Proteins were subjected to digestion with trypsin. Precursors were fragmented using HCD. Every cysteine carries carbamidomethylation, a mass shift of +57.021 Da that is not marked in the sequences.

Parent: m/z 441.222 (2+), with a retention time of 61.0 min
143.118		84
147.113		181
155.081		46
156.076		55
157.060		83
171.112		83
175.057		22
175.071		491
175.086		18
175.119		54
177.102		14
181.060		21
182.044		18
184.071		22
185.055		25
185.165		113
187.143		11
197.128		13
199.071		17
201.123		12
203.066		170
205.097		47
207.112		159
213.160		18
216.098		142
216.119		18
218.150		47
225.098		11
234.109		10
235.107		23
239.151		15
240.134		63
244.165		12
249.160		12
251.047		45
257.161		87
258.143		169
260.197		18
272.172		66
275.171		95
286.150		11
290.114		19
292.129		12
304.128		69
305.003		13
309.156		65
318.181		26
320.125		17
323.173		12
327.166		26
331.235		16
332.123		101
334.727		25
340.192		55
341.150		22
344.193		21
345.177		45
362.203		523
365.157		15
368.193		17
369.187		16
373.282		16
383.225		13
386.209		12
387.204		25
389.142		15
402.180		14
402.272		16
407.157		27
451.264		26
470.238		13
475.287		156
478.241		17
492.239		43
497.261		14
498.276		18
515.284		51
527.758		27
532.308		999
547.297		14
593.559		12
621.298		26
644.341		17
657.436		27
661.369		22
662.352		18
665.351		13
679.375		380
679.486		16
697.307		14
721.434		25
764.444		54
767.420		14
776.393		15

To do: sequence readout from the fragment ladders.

Charge 2+ and m/z 441.222 put the neutral mass of the precursor at 880.429 Da.

y-ion series, C-terminus onward, starting at 19.018 (water plus a proton):
y1 147.113: +128.095 = K
y2 275.171: +128.058 = Q
y3 362.203: +87.032 = S
y4 475.287: +113.084 = L/I
y5 532.308: +57.021 = G
y6 679.375: +147.067 = F
From the last y ion to the whole peptide (MH+): 202.06 = possibly A + M, or D + S (order not shown)

Start at 1.007 (a proton) and follow the b series from the N-terminus:
b2 203.066: +202.059 = possibly A + M, or D + S (order not shown)
b4 407.157: +204.091 = possibly F + G (order not shown)

Combined: <202.059>FGLSQK. These steps give only the mass of each gap. Each L may be isoleucine.

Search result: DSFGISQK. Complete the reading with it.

202.059 Da is DS, whose residues add up to 202.059.
Whole peptide: calculated 880.429 Da, measured 880.429.

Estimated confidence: 0.99
Ions assigned: 532.308 [y5]; 362.203 [y3]; 175.071 [a2]; 679.375 [y6]; 147.113 [y1]; 203.066 [b2]; 258.143 [y2-NH3]; 207.112 [internal-SF-CO]; 475.287 [y4]; 216.098 [internal-SQ]; 332.123 [b3-H2O]; 275.171 [y2]; 257.161 [y2-H2O]; 143.118 [internal-GI-CO]; 171.112 [internal-GI]; 340.192 [y6(2+)]; 515.284 [y5-NH3]; 205.097 [internal-FG]; 345.177 [y3-NH3]; 407.157 [b4]; 318.181 [internal-FGI]; 185.055 [b2-H2O]; 235.107 [internal-SF]; 661.369 [y6-H2O]; 344.193 [y3-H2O]; 662.352 [y6-NH3]; 389.142 [b4-H2O]; 177.102 [internal-FG-CO]; 201.123 [internal-IS]; 292.129 [internal-SFG]